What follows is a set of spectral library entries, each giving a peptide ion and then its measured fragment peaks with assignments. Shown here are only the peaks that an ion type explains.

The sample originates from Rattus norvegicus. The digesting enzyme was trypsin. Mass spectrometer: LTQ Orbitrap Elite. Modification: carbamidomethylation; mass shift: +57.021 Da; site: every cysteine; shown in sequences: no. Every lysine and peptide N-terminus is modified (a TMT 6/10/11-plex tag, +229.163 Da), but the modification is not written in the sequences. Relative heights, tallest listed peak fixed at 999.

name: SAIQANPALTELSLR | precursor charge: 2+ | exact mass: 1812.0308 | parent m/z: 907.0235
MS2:
'112.087','33' <imm R-NH3>
'175.119','343' <y1>
'230.170','999' <tag ion>
'271.177','66' <y2-NH3>
'288.204','51' <y2>
'289.207','122' <a1>
'317.202','320' <b1>
'344.182','42' <int(LTE)>
'358.210','37' <y3-NH3>
'360.244','196' <a2>
'375.235','70' <y3>
'383.229','50' <int(PALT)>
'388.239','605' <b2>
'407.735','81' <y7-NH3²⁺>
'473.328','183' <a3>
'488.319','193' <y4>
'491.782','51' <y9-NH3²⁺>
'501.323','385' <b3>
'512.275','35' <int(PALTE)>
'617.362','67' <y5>
'629.382','412' <b4>
'700.418','232' <b5>
'718.406','76' <y6>
'786.469','74' <a6>
'814.463','536' <b6>
'898.017','83' <parent-H2O²⁺>
'898.515','171' <parent-NH3²⁺>
'982.553','120' <b8>
'999.583','384' <y9>
'1095.641','79' <b9>
'1184.663','262' <y11>
END
Confidence: high, 99%

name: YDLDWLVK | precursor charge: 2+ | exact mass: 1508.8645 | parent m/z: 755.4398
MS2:
'159.092','127' <imm W>
'230.170','999' <tag ion>
'376.276','761' <y1>
'393.237','161' <b1>
'475.348','224' <y2>
'508.262','552' <b2>
'736.372','760' <b4>
'774.517','228' <y4>
'1035.556','304' <b6>
END
Confidence: high, 99%

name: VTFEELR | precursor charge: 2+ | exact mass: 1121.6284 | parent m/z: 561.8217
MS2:
'102.055','158' <imm E>
'112.087','75' <imm R-NH3>
'120.081','108' <imm F>
'157.108','36' <y1-H2O>
'158.092','278' <y1-NH3>
'175.119','999' <y1>
'221.128','50' <int(TF-CO)>
'230.170','952' <tag ion>
'241.082','22' <int(EE-H2O)>
'249.124','65' <int(TF)>
'259.092','45' <int(EE)>
'271.176','197' <y2-NH3>
'277.118','37' <int(FE)>
'288.203','815' <y2>
'301.244','211' <a1>
'329.239','236' <b1>
'378.165','48' <int(TFE)>
'406.162','33' <int(FEE)>
'417.246','160' <y3>
'430.286','213' <b2>
'507.209','39' <int(TFEE)>
'546.286','26' <y4>
'549.360','58' <a3>
'552.816','39' <parent-H2O²⁺>
'559.344','49' <b3-H2O>
'577.354','235' <b3>
'675.351','135' <y5-H2O>
'678.403','123' <a4>
'693.357','81' <y5>
'706.397','475' <b4>
'794.404','223' <y6>
'807.446','171' <a5>
'835.440','547' <b5>
END
Confidence: high, 99%

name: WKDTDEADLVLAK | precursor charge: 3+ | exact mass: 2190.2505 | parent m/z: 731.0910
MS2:
'102.055','34' <imm E>
'230.170','859' <tag ion>
'376.276','491' <y1>
'447.313','455' <y2>
'552.809','273' <b5²⁺>
'560.396','404' <y3>
'617.334','91' <b6²⁺>
'652.853','64' <b7²⁺>
'659.463','148' <y4>
'709.869','94' <y11²⁺>
'710.362','999' <b8²⁺>
'725.429','46' <parent-NH3³⁺>
'766.904','289' <b9²⁺>
'772.557','82' <y5>
'816.447','85' <b10²⁺>
'1104.623','58' <b5>
END
Confidence: high, 99%

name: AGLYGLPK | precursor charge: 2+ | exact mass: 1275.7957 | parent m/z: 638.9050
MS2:
'136.076','39' <imm Y>
'230.170','999' <tag ion>
'273.212','131' <a1>
'301.207','214' <b1>
'358.229','230' <b2>
'376.276','191' <y1>
'391.198','20' <int(GLYG)>
'443.318','176' <a3>
'471.313','276' <b3>
'473.328','999' <y2>
'586.415','62' <y3>
'606.381','65' <a4>
'629.900','25' <parent-H2O²⁺>
'634.376','164' <b4>
'643.434','188' <y4>
'663.407','18' <a5>
'691.397','349' <b5>
'776.487','228' <a6>
'804.481','335' <b6>
'806.497','142' <y5>
'976.604','76' <y7>
END
Confidence: high, 99%